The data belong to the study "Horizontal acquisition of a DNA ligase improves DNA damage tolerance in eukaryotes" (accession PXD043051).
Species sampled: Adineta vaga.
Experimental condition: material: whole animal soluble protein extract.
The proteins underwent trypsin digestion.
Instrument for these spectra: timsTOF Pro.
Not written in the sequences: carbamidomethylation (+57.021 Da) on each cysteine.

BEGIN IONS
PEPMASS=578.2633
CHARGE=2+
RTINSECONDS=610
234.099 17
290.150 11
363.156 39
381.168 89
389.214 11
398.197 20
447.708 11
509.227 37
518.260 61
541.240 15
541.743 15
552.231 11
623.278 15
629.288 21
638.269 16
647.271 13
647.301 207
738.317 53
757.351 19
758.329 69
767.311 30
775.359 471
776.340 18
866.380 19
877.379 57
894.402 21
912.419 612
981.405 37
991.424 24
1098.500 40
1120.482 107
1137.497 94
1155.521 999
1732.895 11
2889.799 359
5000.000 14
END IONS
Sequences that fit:
- GWHQEEVDR - confident, 99%
Modifications: none
Calculated monoisotopic mass: 1154.5105 Da
Explained intensity: 78%
Measured neutral mass: 1154.512 Da
Order not shown by the fragments: none
Annotation:
290.150 y2
389.214 y3
518.260 y4
647.301 y5
775.359 y6
912.419 y7
1098.500 y8
381.168 b3
509.227 b4
638.269 b5
767.311 b6
866.380 b7
981.405 b8
629.288 y5-18
757.351 y6-18
758.329 y6-17
894.402 y7-18
447.708 y7-18^2+
541.240 y8-17^2+
363.156 b3-18
1155.521 precursor
541.743 y8-17^2+ M+1